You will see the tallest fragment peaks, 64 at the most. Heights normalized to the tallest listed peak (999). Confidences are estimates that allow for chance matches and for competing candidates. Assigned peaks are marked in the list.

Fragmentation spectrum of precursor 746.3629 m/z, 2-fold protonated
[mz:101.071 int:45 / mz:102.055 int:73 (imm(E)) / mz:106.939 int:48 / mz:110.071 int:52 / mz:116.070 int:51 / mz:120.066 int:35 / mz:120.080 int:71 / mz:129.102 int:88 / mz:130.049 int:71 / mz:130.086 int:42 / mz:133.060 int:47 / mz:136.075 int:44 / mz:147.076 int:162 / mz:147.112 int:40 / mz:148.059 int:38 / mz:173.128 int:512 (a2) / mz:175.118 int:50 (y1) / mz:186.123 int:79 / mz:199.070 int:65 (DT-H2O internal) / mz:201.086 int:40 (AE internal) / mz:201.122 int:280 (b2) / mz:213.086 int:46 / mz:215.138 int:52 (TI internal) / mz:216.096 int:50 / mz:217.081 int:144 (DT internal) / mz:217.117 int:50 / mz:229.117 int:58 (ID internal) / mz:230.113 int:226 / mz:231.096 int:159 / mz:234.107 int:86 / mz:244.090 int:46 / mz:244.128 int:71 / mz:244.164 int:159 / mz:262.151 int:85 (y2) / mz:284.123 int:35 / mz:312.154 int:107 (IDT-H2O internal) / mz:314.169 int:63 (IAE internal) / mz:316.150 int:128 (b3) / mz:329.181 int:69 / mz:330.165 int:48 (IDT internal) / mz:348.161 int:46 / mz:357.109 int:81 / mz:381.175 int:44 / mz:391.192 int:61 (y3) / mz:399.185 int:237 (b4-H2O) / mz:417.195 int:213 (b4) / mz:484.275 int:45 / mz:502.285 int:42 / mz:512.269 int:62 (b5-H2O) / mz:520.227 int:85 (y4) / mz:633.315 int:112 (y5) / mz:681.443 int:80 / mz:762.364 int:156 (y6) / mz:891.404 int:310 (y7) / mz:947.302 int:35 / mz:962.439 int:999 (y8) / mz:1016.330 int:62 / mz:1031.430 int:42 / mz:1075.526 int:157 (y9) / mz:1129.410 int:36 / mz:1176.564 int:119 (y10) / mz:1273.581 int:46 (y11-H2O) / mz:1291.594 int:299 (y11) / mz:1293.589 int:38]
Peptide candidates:
  SIDTIAEELEESR: 99%
Formula: C61H102N16O27
Backbone bonds with an ion: 11 of 12
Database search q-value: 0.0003

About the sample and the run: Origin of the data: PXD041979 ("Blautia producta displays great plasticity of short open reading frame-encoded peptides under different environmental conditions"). Biological source: Blautia producta ATCC 27340 = DSM 2950. Sample conditions: strain: DSM 2950; genome: CP039126; material: cells; time: exponential phase; medium: YCFA; extract: low-molecular-weight fraction, basic depletion (ACN/TEAB). The digesting enzyme was trypsin. Fragmentation was carried out by HCD.